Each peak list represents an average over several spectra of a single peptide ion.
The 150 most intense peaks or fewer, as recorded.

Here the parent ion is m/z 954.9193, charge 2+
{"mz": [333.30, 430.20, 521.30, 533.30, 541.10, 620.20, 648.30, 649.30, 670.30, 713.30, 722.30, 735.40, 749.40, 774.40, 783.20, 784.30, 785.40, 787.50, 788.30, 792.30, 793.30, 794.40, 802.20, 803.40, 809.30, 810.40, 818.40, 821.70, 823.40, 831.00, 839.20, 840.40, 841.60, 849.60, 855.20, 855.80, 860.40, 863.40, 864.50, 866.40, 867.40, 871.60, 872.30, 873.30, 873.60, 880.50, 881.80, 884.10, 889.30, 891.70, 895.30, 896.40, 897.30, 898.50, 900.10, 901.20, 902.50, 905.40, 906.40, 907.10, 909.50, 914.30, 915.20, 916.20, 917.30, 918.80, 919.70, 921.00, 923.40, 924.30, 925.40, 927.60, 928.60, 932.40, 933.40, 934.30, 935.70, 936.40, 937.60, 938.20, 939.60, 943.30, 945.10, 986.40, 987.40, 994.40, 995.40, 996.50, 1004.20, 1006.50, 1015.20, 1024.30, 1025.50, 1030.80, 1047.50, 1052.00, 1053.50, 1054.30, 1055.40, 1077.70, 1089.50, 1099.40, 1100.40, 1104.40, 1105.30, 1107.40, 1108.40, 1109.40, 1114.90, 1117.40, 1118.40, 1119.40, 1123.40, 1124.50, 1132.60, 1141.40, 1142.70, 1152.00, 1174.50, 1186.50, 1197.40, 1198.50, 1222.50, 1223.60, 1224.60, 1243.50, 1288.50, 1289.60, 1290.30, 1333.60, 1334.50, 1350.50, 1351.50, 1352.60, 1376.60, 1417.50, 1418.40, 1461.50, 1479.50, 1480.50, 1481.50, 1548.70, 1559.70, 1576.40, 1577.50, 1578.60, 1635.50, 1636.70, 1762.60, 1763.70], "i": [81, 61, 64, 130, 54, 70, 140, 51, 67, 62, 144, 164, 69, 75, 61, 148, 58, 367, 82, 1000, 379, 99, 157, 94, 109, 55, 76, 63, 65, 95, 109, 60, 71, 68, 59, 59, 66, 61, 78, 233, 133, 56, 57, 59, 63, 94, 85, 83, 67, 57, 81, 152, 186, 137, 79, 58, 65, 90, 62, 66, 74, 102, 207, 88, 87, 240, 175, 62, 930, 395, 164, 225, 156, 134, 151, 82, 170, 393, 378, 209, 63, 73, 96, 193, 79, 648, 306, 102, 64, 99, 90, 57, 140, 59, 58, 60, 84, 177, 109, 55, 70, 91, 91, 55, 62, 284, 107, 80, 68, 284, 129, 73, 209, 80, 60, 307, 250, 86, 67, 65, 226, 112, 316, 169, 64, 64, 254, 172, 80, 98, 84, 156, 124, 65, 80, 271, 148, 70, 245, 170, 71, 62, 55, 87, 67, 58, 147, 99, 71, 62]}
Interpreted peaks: y5 at 533.30, y6 at 648.30, y7 at 735.40, y8 at 792.30, y9 at 923.40, y10 at 994.40, y11 at 1107.40, y12 at 1222.50, y13 at 1350.50, y14 at 1479.50, y16++ at 818.40, b4 at 430.20, b7 at 802.20, b9 at 986.40, b10 at 1117.40, b11 at 1174.50, b13 at 1376.60, b17 at 1762.60, y14-H2O at 1461.50, b5-H2O at 541.10, b6-NH3 at 670.30, b7-H2O at 784.30, b8-H2O at 897.30, b10-H2O at 1099.40, b12-H2O at 1243.50, y6 13C at 649.30, y8 13C at 793.30, y9 13C at 924.30, b9 13C at 987.40, y10 13C at 995.40, y11 13C at 1108.40, b10 13C at 1118.40, y12 13C at 1223.60, y13 13C at 1351.50, y14 13C at 1480.50, b17 13C at 1763.70
Likeliest peptide: LC(+57.02)GVEQDLAMGSDAEGEK - 99%
Monoisotopic mass: 1907.8241 Da
Intensity explained: 38%
Source protein: Syntaxin-binding protein 2 (Stxbp2, Q62753)
Position in protein: 364-381
Order not shown by the fragments: L1-C2, G3-V4, A14-E17

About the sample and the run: Sample origin: Rattus norvegicus. Fragmentation = CID. Fragment tolerance: 0.5 m/z.